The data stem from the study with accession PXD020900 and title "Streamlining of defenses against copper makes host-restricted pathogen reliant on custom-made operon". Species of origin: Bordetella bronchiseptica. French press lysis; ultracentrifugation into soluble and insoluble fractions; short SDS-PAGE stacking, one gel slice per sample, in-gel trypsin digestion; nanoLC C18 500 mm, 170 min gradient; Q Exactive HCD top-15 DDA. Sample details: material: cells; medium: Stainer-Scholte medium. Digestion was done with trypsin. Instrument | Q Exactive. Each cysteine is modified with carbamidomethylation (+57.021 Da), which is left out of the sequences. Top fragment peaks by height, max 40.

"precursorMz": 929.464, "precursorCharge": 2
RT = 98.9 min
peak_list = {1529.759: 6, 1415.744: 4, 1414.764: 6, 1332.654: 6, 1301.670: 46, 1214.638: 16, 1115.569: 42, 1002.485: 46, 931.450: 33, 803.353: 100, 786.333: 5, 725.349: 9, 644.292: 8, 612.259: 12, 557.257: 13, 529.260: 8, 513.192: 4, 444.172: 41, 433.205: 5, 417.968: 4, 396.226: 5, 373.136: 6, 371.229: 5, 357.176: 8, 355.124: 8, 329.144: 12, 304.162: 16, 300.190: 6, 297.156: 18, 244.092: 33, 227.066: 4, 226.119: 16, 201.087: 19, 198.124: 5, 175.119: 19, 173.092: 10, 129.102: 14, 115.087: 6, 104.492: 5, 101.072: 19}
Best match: AEQDISVLAKPGSEEER, confident
Modified residues: none | Molecular formula: C77H128N22O31 | Theoretical neutral mass: 1856.9116 Da | Share of listed intensity explained: 83% | Backbone bonds with an ion: 12 of 16 | Neutral mass: 1856.913 Da
What each peak is: {"immonium Q": 101.072, "a2": 173.092, "y1": 175.119, "b2": 201.087, "QD internal": 244.092, "ISV internal": 300.190, "y2": 304.162, "b3": 329.144, "EQD-H2O internal": 355.124, "QDI internal": 357.176, "SVLA internal": 371.229, "EQD internal": 373.136, "y3": 433.205, "b4": 444.172, "a5": 529.260, "b5": 557.257, "b6": 644.292, "b7-H2O": 725.349, "y7-NH3": 786.333, "y7": 803.353, "y8": 931.450, "y9": 1002.485, "y10": 1115.569, "y11": 1214.638, "y12": 1301.670, "y13": 1414.764}